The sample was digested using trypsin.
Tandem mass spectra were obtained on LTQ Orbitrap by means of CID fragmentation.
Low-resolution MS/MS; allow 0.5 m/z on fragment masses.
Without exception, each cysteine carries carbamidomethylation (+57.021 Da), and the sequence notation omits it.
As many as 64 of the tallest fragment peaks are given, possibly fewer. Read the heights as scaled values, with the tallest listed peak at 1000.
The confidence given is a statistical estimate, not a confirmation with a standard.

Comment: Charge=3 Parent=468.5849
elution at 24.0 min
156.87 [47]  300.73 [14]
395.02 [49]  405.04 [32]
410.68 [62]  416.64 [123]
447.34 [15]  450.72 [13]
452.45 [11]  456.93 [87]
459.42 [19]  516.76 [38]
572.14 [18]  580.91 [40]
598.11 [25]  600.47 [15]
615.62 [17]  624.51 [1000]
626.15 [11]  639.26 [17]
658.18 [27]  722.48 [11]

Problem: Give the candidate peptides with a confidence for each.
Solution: GVSQEDIEKTLGK 99%

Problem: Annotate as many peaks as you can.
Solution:
b2: 156.87
y7 2+: 395.02
y11 3+: 416.64
y9 2+: 516.76
y10 2+: 580.91
b6-H2O: 598.11
y11 2+: 624.51

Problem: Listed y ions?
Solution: y7, y9, y10 and y11.

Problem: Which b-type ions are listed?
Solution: b2.

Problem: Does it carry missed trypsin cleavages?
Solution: 1, located after K9.